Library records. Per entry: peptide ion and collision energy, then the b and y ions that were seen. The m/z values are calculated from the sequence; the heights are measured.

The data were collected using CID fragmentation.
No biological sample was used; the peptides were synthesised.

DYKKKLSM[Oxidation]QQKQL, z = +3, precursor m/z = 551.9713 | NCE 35
194.6314 1 y3^2
204.0999 1 b3^2
260.1605 8 y2
268.1474 1 b4^2
279.0975 3 b2
332.1949 2 b5^2
388.2554 5 y3
388.7369 5 b6^2
396.2076 1 y6^2
407.1925 3 b3
432.2529 4 b7^2
439.7237 2 y7^2
505.7706 3 b8^2
516.3140 6 y4
535.2875 13 b4
560.3132 9 y9^2
569.7999 7 b9^2
624.3607 55 y10^2
633.8292 36 b10^2
644.3726 3 y5
663.3824 5 b5
688.4081 61 y11^2
697.8766 100 b11^2
761.9059 18 b12^2
769.9398 1 y12^2
776.4665 5 b6
791.4080 2 y6
863.4985 1 b7
878.4400 2 y7
991.5241 1 y8
1010.5339 1 b8
1119.6190 1 y9
1138.5925 1 b9
1247.7140 1 y10
1266.6511 1 b10

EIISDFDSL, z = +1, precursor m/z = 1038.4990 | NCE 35
334.1609 1 y3
356.2180 5 b3
443.2500 7 b4
481.2293 6 y4
558.2770 24 b5
596.2562 11 y5
683.2883 51 y6
705.3454 46 b6
796.3723 59 y7
820.3723 75 b7
907.4044 100 b8
909.4564 1 y8

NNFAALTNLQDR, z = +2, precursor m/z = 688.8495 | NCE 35
229.0931 9 b2
290.1459 11 y2
376.1616 40 b3
418.2045 21 y3
430.2352 8 y7^2
447.1987 22 b4
501.2724 13 y9^2
518.2358 25 b5
531.2885 20 y4
574.8066 7 y10^2
631.3198 31 b6
645.3315 52 y5
732.3675 16 b7
746.3792 100 y6
846.4105 5 b8
859.4632 67 y7
930.5003 69 y8
959.4945 15 b9
1001.5374 60 y9
1087.5531 10 b10
1148.6058 18 y10
1202.5801 5 b11

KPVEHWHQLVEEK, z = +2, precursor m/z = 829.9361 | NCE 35
276.1554 2 y2
325.2234 11 b3
373.2082 39 y6^2
389.2057 6 b6^2
405.1980 8 y3
454.2660 21 b4
504.2664 9 y4
534.7773 2 y8^2
578.3065 16 b9^2
591.3250 22 b5
603.3067 21 y9^2
617.3505 35 y5
692.3621 18 b11^2
717.3622 22 y11^2
745.4091 24 y6
756.8834 53 b12^2
765.8886 100 y12^2
777.4042 42 b6
882.4680 40 y7
914.4631 19 b7
1042.5217 16 b8
1068.5472 24 y8
1155.6058 27 b9
1205.6062 17 y9
1254.6742 36 b10
1334.6488 30 y10
1383.7168 19 b11
1433.7172 8 y11
1512.7594 5 b12
1530.7699 5 y12

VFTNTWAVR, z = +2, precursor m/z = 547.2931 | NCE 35
175.1190 5 y1
247.1441 24 b2
274.1874 6 y2
345.2245 12 y3
348.1918 7 b3
373.7008 1 y6^2
424.2247 6 y7^2
462.2347 3 b4
497.7589 10 y8^2
531.3038 15 y4
563.2824 4 b5
632.3515 11 y5
746.3944 18 y6
749.3617 5 b6
820.3988 3 b7
847.4421 100 y7
919.4672 6 b8
994.5105 3 y8

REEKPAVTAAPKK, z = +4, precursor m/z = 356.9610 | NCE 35
124.7584 1 y3^3
138.1075 1 y2^2
143.5791 2 b2^2
147.1128 3 y1
148.4374 1 y4^3
172.1164 1 y5^3
186.6339 18 y3^2
208.1004 1 b3^2
214.1186 1 b5^3
222.1525 10 y4^2
257.6710 4 y5^2
262.5008 1 y8^3
272.1479 4 b4^2
275.2078 3 y2
286.1510 22 b2
294.8517 92 y9^3
304.5030 2 b8^3
308.1949 7 y6^2
320.6743 4 b5^2
328.1821 1 b9^3
337.5501 1 y10^3
356.1928 1 b6^2
357.7291 1 y7^2
372.2605 65 y3
380.5643 14 y11^3
384.2120 2 b11^3
393.2476 7 y8^2
415.1936 23 b3
423.5785 1 y12^3
426.9103 4 b12^3
441.7740 71 y9^2
443.2976 24 y4
456.2509 17 b8^2
491.7694 100 b9^2
514.3348 18 y5
527.2880 6 b10^2
543.2885 29 b4
570.3428 1 y11^2
575.8144 1 b11^2
615.3824 12 y6
634.8641 1 y12^2
640.3413 1 b5
711.3784 1 b6
714.4509 5 y7
785.4880 1 y8
810.4468 1 b7

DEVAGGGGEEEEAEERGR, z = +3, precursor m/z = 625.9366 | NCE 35
245.0768 17 b2
259.1457 1 y4^2
323.6670 1 y5^2
344.1452 16 b3
359.1855 1 y6^2
388.2415 1 y3
415.1823 10 b4
423.7068 1 y7^2
472.2038 2 b5
488.2281 1 y8^2
517.2841 1 y4
529.2253 1 b6
552.7495 1 y9^2
586.2467 1 b7
643.2682 1 b8
645.7815 3 y11^2
646.3267 3 y5
674.2922 6 y12^2
702.8029 13 y13^2
717.3638 1 y6
731.3137 72 y14^2
766.8322 100 y15^2
816.3665 44 y16^2
846.4064 1 y7
851.3453 1 b17^2
901.3534 1 b10
975.4490 1 y8
1030.3960 1 b11
1104.4916 1 y9
1159.4386 1 b12
1488.5609 1 b15

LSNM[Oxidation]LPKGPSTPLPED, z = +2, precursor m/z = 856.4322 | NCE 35
263.0874 1 y2
315.1663 1 b3
360.1401 65 y3
429.2311 1 b8^2
462.2017 4 b4
473.2242 2 y4
521.2735 1 b10^2
569.2930 2 y11^2
570.2770 32 y5
575.2858 14 b5
620.3237 1 b12^2
671.3246 7 y6
672.3385 2 b6
676.8658 4 b13^2
699.3527 1 y13^2
725.3922 2 b14^2
756.3741 5 y14^2
758.3567 1 y7
789.9135 16 b15^2
799.8901 1 y15^2
800.4335 7 b7
857.4550 1 b8
912.4309 12 y9
954.5077 1 b9
1040.5259 2 y10
1041.5398 7 b10
1137.5786 62 y11
1142.5874 52 b11
1239.6401 1 b12
1250.6627 6 y12
1352.7242 100 b13
1397.6981 1 y13
1511.7410 1 y14

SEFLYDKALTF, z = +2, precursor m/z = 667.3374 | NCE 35
217.0819 7 b2
267.1339 45 y2
364.1503 100 b3
380.2180 3 y3
442.2134 1 b7^2
451.2551 2 y4
477.2344 23 b4
559.3000 16 y9^2
579.3501 8 y5
584.7979 45 b10^2
640.2977 14 b5
694.3770 20 y6
755.3246 7 b6
857.4404 38 y7
883.4196 5 b7
954.4567 10 b8
970.5244 12 y8
1067.5408 72 b9
1117.5928 9 y9
1168.5885 21 b10

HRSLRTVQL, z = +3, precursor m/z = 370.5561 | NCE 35
132.1019 8 y1
147.5873 1 b2^2
191.1033 1 b3^2
247.6453 1 b4^2
260.1605 1 y2
294.1673 1 b2
308.6925 1 y5^2
325.6959 1 b5^2
359.2289 2 y3
365.2345 77 y6^2
376.2197 1 b6^2
381.1993 1 b3
408.7505 1 y7^2
425.7539 14 b7^2
460.2766 1 y4
489.7832 100 b8^2
494.2834 1 b4
616.3777 1 y5
729.4617 1 y6
816.4938 1 y7

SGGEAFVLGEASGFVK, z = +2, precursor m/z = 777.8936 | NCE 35
246.1812 2 y2
331.1248 2 b4
393.2496 4 y3
402.1619 5 b5
450.2711 17 y4
454.2478 1 y9^2
537.3031 18 y5
549.2303 12 b6
577.3162 1 y11^2
608.3402 17 y6
648.2988 27 b7
677.3561 1 y13^2
705.8668 1 y14^2
734.3776 3 y15^2
737.3828 19 y7
761.3828 51 b8
794.4043 100 y8
818.4043 8 b9
907.4883 64 y9
947.4469 10 b10
1006.5568 38 y10
1018.4840 13 b11
1105.5160 15 b12
1153.6252 19 y11
1162.5375 3 b13
1224.6624 8 y12
1309.6060 6 b14
1353.7048 1 y13
1408.6743 12 b15
1410.7263 1 y14

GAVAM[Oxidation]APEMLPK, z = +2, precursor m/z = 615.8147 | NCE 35
228.1343 15 b3
244.1656 49 y2
299.1714 16 b4
357.2496 18 y3
393.2149 1 y7^2
446.2068 41 b5
466.7326 8 y8^2
488.2901 14 y4
502.2512 83 y9^2
517.2439 55 b6
551.7854 43 y10^2
587.3040 50 y11^2
714.3855 86 y6
743.3392 7 b8
785.4226 86 y7
874.3798 23 b9
932.4580 65 y8
987.4638 100 b10
1003.4951 39 y9
1084.5166 9 b11
1102.5635 5 y10